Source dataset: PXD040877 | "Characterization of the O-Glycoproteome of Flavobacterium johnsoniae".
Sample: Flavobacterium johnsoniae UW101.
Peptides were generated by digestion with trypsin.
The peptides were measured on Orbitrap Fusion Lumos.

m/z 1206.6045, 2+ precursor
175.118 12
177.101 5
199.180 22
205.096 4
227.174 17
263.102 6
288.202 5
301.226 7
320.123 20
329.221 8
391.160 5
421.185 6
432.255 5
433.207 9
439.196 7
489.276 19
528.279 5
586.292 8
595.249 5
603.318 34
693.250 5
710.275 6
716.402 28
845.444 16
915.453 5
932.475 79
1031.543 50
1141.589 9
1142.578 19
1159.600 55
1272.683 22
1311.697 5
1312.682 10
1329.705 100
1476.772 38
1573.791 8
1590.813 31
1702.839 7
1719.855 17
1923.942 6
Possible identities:
* LLFDGFENFGLQVSEINGGSLR, very high
Molecular formula: C109H166N28O34
Precursor error: -7.3 ppm
Share of listed intensity explained: 91%
Bond coverage: 16 of 21
Source protein: Cytosol non-specific dipeptidase (Fjoh_2400, A5FH86)
Protein positions: 235-256
Observed mass: 2411.194 Da
Peaks accounted for: 175.118 [y1], 288.202 [y2], 432.255 [y4], 603.318 [y6], 716.402 [y7], 845.444 [y8], 932.475 [y9], 1031.543 [y10], 1159.600 [y11], 1272.683 [y12], 1329.705 [y13], 1476.772 [y14], 1590.813 [y15], 1719.855 [y16], 227.174 [b2], 1923.942 [b17], 586.292 [y6-17], 915.453 [y9-17], 1141.589 [y11-18], 1142.578 [y11-17], 1311.697 [y13-18], 1312.682 [y13-17], 1573.791 [y15-17], 1702.839 [y16-17], 528.279 [b5-18], 199.180 [a2], 177.101 [int(GF-28)], 205.096 [int(GF)], 263.102 [int(FD)], 320.123 [int(FDG)], 391.160 [int(FEN)], 433.207 [int(LFDG)]